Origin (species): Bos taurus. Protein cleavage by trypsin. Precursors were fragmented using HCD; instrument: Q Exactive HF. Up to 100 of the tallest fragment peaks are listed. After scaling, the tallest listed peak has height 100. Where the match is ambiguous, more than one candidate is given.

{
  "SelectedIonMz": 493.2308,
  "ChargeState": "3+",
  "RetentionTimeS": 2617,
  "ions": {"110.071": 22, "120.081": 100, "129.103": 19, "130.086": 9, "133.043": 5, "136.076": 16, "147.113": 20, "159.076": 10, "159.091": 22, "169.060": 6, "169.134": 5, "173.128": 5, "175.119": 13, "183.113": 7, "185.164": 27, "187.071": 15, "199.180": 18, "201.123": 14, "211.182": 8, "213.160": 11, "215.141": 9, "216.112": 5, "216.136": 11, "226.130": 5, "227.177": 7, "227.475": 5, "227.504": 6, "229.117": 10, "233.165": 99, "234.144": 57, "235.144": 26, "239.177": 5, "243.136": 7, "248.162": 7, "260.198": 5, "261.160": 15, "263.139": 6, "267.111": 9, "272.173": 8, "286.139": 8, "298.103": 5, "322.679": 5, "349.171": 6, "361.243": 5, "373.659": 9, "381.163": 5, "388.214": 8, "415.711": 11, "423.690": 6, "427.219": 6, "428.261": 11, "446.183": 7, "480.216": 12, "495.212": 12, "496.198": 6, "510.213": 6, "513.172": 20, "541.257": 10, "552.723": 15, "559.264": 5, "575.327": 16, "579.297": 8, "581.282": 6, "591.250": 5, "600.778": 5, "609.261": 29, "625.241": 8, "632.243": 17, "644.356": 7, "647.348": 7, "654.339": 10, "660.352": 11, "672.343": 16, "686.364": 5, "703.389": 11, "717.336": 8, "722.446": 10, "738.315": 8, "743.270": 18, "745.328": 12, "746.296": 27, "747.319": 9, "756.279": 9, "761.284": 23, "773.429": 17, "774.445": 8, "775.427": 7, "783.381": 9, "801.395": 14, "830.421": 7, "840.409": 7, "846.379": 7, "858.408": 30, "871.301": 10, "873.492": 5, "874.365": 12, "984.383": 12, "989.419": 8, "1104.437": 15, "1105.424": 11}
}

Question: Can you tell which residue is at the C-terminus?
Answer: Lysine, symbol K.

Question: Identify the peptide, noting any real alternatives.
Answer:
- FILDGWHEMDSK: 99%

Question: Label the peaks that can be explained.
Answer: 110.071 [immonium H], 120.081 [immonium F], 129.103 [y1-H2O], 130.086 [y1-NH3], 147.113 [y1], 159.091 [immonium W], 216.136 [y2-H2O], 233.165 [a2], 234.144 [y2], 261.160 [b2], 286.139 [internal LDG], 349.171 [y3], 373.659 [y6^2], 480.216 [y4], 495.212 [y8^2], 496.198 [internal DGWH], 510.213 [internal GWHE], 552.723 [y9^2], 591.250 [y5-H2O], 609.261 [y5], 989.419 [y8], 1104.437 [y9]

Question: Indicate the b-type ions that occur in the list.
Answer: b2.

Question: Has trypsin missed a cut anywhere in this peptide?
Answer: None were missed.

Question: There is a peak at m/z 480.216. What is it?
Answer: The ion y4 gives the peak at m/z 480.216; it corresponds to the last 4 residues (MDSK), charge 1+.

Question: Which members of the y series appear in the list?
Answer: y1, y2, y3, y4, y5, y6, y8 and y9.